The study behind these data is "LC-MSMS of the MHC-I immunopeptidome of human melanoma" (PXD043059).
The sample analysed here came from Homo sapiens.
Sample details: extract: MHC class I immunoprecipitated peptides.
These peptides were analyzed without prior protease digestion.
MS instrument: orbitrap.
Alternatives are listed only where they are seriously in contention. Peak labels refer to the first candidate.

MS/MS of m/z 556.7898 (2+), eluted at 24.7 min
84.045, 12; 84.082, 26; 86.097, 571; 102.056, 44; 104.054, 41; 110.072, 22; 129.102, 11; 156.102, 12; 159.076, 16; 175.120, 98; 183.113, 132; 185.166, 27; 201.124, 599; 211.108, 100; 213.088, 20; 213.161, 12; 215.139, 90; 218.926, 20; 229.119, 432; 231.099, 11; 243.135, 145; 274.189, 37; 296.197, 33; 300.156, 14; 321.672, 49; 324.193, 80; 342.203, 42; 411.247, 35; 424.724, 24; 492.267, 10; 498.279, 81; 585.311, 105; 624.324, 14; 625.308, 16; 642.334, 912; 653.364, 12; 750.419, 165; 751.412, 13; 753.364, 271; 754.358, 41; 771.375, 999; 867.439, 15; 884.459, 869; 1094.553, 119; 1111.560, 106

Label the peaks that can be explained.
y1 = 175.120 | y5 = 585.311 | y6 = 642.334 | y6 2+ = 321.672 | y7 = 771.375 | y8 = 884.459 | y9 2+ = 492.267 | b2 = 229.119 | b3 = 342.203 | y7-NH3 = 754.358 | y8-NH3 = 867.439 | b2-H2O = 211.108 | b3-H2O = 324.193 | a1 = 102.056 | a2 = 201.124 | internal-VI-CO = 185.166 | internal-VI = 213.161 | internal-IE-CO = 215.139 | internal-IE = 243.135 | internal-IEG = 300.156 | imm E-H2O = 84.045 | imm L/I = 86.097

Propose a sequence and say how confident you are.
EVIEGPQNAR, 99%

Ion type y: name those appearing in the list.
y1, y5, y6, y7, y8 and y9.

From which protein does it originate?
Immunoglobulin superfamily member 5 (IGSF5, Q9NSI5), residues 40 to 49.

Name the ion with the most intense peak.
The signal at m/z 771.375 is annotated y7: the last 7 residues (EGPQNAR), charge 1+.

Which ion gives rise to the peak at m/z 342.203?
It is b3 at m/z 342.203: the first 3 residues (EVI), charge 1+.